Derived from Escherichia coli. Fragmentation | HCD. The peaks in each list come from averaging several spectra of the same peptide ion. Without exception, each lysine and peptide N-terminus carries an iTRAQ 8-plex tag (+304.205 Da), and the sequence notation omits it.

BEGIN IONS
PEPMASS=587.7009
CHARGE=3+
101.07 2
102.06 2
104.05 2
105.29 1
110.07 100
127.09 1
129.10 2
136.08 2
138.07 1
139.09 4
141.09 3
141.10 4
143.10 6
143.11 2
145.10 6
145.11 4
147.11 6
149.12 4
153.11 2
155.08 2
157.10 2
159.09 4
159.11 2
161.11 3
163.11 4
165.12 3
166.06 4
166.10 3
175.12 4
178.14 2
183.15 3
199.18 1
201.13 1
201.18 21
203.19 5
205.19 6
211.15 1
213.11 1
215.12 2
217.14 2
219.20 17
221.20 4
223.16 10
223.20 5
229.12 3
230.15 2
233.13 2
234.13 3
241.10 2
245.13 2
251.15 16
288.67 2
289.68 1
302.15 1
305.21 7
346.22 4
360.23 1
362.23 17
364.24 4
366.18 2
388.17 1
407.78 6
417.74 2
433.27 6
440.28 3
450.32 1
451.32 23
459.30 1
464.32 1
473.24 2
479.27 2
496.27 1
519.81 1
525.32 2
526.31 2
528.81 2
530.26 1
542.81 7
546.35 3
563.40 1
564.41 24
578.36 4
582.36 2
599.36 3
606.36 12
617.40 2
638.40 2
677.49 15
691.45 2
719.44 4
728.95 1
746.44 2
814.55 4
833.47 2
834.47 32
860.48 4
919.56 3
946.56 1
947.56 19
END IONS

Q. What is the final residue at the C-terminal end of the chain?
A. Lysine (K).

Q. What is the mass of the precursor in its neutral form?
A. 1760.081 Da, obtained as 3 × (m/z − 1.00728).

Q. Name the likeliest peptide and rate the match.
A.
#1 GPFIDLHLLK [0.99]

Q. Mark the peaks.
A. {"110.07": "imm(H)", "834.47": "b5", "564.41": "y2", "451.32": "y1", "947.56": "b6", "362.23": "b1", "251.15": "int(LH)", "677.49": "y3", "606.36": "b3", "223.16": "int(LH-CO)", "305.21": "tag ion", "542.81": "b7++", "407.78": "y4++", "364.24": "int(LHL)", "814.55": "y4", "719.44": "b4", "229.12": "int(ID)", "919.56": "a6", "599.36": "b8++", "473.24": "int(PFID)", "217.14": "int(PF-CO)", "366.18": "int(DLH)", "691.45": "a4", "479.27": "int(IDLH)", "245.13": "int(PF)", "464.32": "y5++", "201.13": "int(ID-CO)"}

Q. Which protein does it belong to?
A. Small ribosomal subunit protein uS19 (rpsS, P0A7U3), residues 8 to 17.

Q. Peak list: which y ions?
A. y1, y2, y3, y4 and y5.